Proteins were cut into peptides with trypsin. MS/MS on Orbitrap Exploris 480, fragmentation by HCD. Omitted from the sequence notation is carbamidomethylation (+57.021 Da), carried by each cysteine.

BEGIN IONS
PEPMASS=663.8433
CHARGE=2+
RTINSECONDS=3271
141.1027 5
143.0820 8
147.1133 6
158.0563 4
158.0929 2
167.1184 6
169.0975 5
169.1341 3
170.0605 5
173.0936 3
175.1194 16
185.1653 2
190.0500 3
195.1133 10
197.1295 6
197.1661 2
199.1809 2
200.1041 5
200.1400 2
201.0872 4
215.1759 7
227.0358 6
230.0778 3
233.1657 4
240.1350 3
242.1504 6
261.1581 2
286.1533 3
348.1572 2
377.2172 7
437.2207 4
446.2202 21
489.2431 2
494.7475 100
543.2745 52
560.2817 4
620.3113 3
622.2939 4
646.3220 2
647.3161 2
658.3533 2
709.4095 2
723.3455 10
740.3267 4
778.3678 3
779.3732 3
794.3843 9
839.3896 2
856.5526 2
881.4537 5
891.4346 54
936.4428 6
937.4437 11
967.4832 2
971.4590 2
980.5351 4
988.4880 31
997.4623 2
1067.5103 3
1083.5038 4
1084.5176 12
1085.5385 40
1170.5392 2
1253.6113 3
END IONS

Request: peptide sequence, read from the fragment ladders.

Precursor at m/z 663.8433 and 2+, hence neutral mass 1325.672 Da.

From a start of water plus a proton (19.018), the y ions read from the C-terminal end:
y1 175.1194: +156.1016 = R
y ion 622.2939: +447.1745 = a stretch that the mass alone does not identify
y ion 723.3455: +101.0516 = T
y ion 794.3843: +71.0388 = A
y ion 891.4346: +97.0503 = P
y ion 988.4880: +97.0534 = P
y ion 1085.5385: +97.0505 = P
Mass difference, last y ion to MH+: 241.14 = maybe L/I + Q; order not shown

b ions read from the N-terminal end; the starting point is a proton (1.007):
b2 143.0820: +142.0747 = perhaps A + A
b3 242.1504: +99.0684 = V

From these steps alone: [gap 142.0747]VPPPAT[gap 447.1745]R.

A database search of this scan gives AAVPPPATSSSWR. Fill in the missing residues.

Gap 142.0747 -> AA (142.074)
Gap 447.1745 -> SSSW (447.175)
Calculated mass 1325.673 Da; observed 1325.672 Da.

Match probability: 0.99
Assigned peaks: y9++ = 494.7475 | y8 = 891.4346 | y10++ = 543.2745 | y10 = 1085.5385 | y9 = 988.4880 | y8++ = 446.2202 | y1 = 175.1194 | int. PP = 195.1133 | y6 = 723.3455 | y7 = 794.3843 | b2 = 143.0820 | int. VP = 197.1295 | b3 = 242.1504 | int. PP-CO = 167.1184 | int. PA-CO = 141.1027 | int. PA = 169.0975 | y5 = 622.2939 | int. VP-CO = 169.1341 | int. AT = 173.0936 | y9-NH3 = 971.4590 | y1-NH3 = 158.0929